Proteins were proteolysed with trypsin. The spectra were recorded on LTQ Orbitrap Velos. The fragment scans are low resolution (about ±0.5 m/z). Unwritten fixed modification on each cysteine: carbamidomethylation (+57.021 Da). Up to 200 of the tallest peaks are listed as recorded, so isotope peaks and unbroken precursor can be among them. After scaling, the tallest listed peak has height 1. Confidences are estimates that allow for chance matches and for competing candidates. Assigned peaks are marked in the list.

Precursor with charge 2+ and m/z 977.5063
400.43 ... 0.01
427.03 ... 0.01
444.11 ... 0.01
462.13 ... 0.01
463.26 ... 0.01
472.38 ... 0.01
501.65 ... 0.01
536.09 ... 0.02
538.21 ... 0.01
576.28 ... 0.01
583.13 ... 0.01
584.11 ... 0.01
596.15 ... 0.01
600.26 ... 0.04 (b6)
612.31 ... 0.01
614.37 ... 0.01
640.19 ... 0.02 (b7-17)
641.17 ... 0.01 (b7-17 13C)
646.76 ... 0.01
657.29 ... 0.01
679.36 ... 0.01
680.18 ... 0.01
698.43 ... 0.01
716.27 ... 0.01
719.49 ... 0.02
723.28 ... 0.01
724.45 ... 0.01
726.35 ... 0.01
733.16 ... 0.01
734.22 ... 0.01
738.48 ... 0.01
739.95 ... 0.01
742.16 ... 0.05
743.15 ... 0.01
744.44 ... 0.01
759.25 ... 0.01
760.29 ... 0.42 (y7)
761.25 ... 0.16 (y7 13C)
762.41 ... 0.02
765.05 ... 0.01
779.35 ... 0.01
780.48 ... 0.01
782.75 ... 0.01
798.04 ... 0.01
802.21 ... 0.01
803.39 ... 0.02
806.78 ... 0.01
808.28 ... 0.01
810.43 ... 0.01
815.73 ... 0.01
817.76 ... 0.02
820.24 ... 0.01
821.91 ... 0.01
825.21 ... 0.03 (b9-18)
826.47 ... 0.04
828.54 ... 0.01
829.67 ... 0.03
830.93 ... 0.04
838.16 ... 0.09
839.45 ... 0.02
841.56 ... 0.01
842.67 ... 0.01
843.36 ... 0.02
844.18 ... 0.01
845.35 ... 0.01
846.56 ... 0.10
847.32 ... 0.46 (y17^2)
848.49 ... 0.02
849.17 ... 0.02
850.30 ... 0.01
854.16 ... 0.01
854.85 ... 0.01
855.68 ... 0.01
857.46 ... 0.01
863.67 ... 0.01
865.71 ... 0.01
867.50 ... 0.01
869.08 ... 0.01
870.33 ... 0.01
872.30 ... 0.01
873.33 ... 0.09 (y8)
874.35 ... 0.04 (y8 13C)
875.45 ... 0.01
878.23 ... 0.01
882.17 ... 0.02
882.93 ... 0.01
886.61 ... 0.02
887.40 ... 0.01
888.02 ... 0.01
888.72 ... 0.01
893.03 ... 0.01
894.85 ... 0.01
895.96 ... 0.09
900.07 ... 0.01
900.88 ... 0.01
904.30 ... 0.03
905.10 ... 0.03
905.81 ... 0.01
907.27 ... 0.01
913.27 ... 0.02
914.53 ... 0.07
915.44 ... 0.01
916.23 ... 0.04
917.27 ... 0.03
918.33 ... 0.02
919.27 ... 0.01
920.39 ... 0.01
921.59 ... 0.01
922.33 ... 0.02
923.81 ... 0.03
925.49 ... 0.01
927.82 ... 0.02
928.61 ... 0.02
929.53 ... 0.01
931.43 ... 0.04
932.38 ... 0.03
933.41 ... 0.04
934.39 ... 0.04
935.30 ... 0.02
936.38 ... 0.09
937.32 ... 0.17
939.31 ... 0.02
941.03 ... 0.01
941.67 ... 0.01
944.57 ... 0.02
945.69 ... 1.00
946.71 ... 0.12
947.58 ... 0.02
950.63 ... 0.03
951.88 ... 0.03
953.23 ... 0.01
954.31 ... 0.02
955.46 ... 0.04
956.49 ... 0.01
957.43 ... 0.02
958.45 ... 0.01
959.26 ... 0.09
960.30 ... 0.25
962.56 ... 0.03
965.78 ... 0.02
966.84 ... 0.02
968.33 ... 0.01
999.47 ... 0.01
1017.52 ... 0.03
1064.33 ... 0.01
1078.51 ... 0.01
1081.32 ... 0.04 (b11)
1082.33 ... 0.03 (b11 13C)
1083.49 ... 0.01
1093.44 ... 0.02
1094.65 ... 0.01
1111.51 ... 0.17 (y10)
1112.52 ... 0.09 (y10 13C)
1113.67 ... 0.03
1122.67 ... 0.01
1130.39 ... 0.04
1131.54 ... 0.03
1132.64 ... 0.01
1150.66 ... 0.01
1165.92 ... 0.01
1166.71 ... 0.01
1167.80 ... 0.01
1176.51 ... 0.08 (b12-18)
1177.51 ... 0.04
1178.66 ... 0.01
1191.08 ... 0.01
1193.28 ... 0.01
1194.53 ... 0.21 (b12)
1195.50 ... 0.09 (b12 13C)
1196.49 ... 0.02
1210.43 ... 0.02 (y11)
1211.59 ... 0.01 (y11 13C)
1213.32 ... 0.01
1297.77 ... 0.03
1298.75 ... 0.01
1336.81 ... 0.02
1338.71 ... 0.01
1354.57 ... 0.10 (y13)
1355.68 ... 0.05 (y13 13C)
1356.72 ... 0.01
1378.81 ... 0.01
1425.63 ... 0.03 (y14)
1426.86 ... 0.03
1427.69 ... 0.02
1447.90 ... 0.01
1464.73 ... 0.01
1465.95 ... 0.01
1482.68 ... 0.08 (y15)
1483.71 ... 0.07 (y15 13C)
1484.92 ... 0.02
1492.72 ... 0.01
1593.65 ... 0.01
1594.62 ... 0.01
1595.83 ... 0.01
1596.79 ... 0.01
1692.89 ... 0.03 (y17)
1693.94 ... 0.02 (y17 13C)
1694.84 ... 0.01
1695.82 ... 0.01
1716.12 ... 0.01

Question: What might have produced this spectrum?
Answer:
#1 M[+15.9949]NPIGAGSVHTLPSNTTLK, 0.99

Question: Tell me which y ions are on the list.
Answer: y7, y8, y10, y11, y13, y14, y15 and y17.

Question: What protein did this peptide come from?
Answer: Uncharacterized protein (ERS013201_00457, A0A655V699), residues 1 to 19 (other genes whose proteins hold it: 1).

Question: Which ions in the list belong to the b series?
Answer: b6, b11 and b12.

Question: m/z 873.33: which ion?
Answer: That peak, m/z 873.33, is y8: the last 8 residues (LPSNTTLK), charge 1+.